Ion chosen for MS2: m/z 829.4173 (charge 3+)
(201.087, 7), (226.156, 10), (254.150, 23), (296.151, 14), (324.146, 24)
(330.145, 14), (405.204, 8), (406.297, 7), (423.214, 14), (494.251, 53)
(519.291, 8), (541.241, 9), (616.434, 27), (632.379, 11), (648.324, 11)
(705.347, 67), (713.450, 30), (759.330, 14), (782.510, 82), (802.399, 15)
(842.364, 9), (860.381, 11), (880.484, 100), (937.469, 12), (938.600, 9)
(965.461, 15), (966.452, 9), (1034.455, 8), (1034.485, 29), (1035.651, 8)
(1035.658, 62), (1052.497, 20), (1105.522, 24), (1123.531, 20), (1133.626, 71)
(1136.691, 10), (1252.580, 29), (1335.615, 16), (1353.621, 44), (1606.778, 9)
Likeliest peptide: HWVAPGGPYSAETPGVPS(ph)PIAALK(+4) - 99%
Mods: phosphorylation on S18 and a SILAC label on K24; Elemental formula: C112H165[2H]4N28O34P; Mass error: -1.8 ppm; Intensity explained: 78%; Bond coverage: 14 of 23; Protein: Interferon regulatory factor 2-binding protein 1 (IRF2BP1, Q8IU81); Protein positions: 404-427
Identified fragments:
y4: 406.297
y6: 616.434
y8: 880.484
y11: 1133.626
b2: 324.146
b3: 423.214
b4: 494.251
b6: 648.324
b7: 705.347
b8: 802.399
b9: 965.461
b10: 1052.497
b11: 1123.531
b12: 1252.580
b13: 1353.621
b16: 1606.778
y8-H3PO4: 782.510
y10-H3PO4: 938.600
y11-H3PO4: 1035.651
y12-H3PO4: 1136.691
b3-H2O: 405.204
b10-H2O: 1034.485
b11-H2O: 1105.522
b13-H2O: 1335.615
a9: 937.469
int. AE: 201.087
int. PGV: 254.150

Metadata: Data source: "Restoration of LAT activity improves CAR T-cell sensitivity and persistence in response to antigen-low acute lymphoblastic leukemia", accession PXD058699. Source species: Homo sapiens. Proteins were digested with trypsin. The data come from Q Exactive HF-X. Processing: isotope clusters collapsed and converted to charge 1; other peaks left as measured.